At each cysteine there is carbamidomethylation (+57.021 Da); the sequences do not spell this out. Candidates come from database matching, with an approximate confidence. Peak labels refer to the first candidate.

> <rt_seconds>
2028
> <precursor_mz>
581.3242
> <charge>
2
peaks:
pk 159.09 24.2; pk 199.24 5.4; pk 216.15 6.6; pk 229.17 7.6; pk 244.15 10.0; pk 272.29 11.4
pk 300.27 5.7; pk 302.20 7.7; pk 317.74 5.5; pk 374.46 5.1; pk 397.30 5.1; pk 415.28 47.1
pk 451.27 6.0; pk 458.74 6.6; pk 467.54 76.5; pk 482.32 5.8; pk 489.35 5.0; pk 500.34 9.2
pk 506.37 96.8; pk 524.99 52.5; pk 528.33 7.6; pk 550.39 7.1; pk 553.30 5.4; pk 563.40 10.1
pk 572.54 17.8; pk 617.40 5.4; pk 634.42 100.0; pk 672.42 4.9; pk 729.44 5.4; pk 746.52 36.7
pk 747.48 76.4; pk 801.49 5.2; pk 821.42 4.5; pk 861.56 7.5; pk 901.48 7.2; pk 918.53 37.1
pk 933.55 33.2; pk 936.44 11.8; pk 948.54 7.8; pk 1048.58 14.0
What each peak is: 506.37 is y4, 634.42 is y5 +K, 317.74 is y5++, 747.48 is y6 +I, 374.46 is y6++, 933.55 is y7 +W, 467.54 is y7++, 1048.58 is y8 +D, 524.99 is y8++, 229.17 is b2 +LD, 415.28 is b3 +W, 528.33 is b4 +I, 244.15 is y2-H2O, 489.35 is y4-NH3, 617.40 is y5-NH3, 729.44 is y6-H2O, 397.30 is b3-H2O, 500.34 is a4, 572.54 is p-H2O++, 159.09 is imm(W)
Best hit: LDWIKPFSR
Confidence: 0.99
Mods: none | Chemical formula: C56H84N14O13 | Intensity explained: 75% | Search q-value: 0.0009 | Stretches of unproven order: P6-R9

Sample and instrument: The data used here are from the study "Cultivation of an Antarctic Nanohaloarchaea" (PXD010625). Sample details: run type: fraction series; organism: Candidatus Nanohaloarchaeum antarcticus with Halorubrum lacusprofundi (enrichment co-culture); material: cells (whole cell protein extract); extract: SDS-PAGE gel slice, in-gel trypsin digest; fraction: gel slice 95-175 kDa. Proteolysis was carried out with trypsin. Mass spectrometer: Orbitrap Fusion Lumos. The fragment scans are low resolution (about ±0.5 m/z).